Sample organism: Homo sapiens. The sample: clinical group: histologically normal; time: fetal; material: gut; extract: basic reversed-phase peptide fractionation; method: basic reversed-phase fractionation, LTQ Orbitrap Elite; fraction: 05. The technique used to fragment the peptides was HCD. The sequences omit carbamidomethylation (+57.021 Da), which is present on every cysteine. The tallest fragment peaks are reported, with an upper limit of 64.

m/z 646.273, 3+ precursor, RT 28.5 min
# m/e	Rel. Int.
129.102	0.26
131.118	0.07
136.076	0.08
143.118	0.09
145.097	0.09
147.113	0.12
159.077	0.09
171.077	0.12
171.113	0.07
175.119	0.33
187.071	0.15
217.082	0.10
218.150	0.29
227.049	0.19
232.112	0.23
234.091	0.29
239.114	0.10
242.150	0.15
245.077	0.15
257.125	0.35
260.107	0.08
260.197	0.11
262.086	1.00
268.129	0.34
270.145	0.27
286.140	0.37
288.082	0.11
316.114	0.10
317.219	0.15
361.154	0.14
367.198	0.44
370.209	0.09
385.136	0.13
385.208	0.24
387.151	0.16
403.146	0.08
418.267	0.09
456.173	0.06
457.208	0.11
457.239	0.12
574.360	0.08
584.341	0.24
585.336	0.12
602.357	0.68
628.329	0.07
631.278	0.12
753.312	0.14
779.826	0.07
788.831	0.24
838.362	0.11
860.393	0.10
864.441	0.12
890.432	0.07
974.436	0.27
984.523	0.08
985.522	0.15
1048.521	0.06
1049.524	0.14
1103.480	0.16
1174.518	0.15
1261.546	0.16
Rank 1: TCVADESAENCDKSLHT
Confidence: secure
Chemical formula: C75H121N23O33S2 | Cleavages seen: 12 of 16 | Taxon: Homo sapiens | Precursor neutral mass: 1935.797 Da | Residues the ladder does not order: T1-C2, D5-E6, C11-D12, H16-T17
Labelled peaks: a2 234.091, y2-H2O 239.114, y2 257.125, b2 262.086, internal VAD 286.140, internal ADE 316.114, b3 361.154, y3 370.209, internal ADES 403.146, y4 457.239, y5 585.336, y11++ 631.278, y13++ 753.312, y14-H2O++ 779.826, y14++ 788.831, y15++ 838.362, y7 860.393, y8 974.436, y9 1103.480, y10 1174.518, y11 1261.546